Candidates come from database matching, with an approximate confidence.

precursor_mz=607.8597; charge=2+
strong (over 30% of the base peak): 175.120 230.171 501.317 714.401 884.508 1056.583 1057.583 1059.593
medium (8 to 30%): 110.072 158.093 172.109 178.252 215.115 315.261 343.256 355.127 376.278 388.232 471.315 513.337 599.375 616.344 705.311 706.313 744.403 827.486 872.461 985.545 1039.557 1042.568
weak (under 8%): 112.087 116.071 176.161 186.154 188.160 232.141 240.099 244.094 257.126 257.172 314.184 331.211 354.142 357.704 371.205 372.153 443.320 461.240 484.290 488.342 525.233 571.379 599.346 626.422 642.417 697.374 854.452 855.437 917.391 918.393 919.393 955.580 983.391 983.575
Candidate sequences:
  [TMT6plex]-LQQDLGVGR (prob. 99%)
Formula: C49[13C]4H92N15[15N]O16; Error: +5.5 ppm; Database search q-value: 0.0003; Protein: Orotidine 5'-phosphate decarboxylase (pyrF, B8FT07); Organism: Desulfitobacterium hafniense; Order not fixed by the main ion series: none
Explained peaks: imm. R-NH3 at 112.087 | y1-NH3 at 158.093 | y1 at 175.120 | y2-NH3 at 215.115 | intact tag at 230.171 | y2 at 232.141 | int QD at 244.094 | int QQ at 257.126 | y3-NH3 at 314.184 | a1 at 315.261 | y3 at 331.211 | b1 at 343.256 | y4-NH3 at 371.205 | int QQD at 372.153 | y4 at 388.232 | a2 at 443.320 | b2 at 471.315 | y5-NH3 at 484.290 | y5 at 501.317 | a3 at 571.379 | prec-NH3²⁺ at 599.346 | b3 at 599.375 | y6 at 616.344 | b4-NH3 at 697.374 | b4 at 714.401 | y7 at 744.403 | b5 at 827.486 | y8-H2O at 854.452 | y8-NH3 at 855.437 | y8 at 872.461 | b6 at 884.508 | a7 at 955.580 | b7 at 983.575

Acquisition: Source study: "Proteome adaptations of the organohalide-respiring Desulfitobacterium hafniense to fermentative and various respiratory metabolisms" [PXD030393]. The biological material was derived from Desulfitobacterium hafniense DCB-2. The sample: strain: DCB-2; material: cells; extract: OFF-Gel peptide fraction; fraction: 03. Peptides were generated by digestion with trypsin. Tandem mass spectra were obtained on Orbitrap Fusion Lumos by means of HCD fragmentation.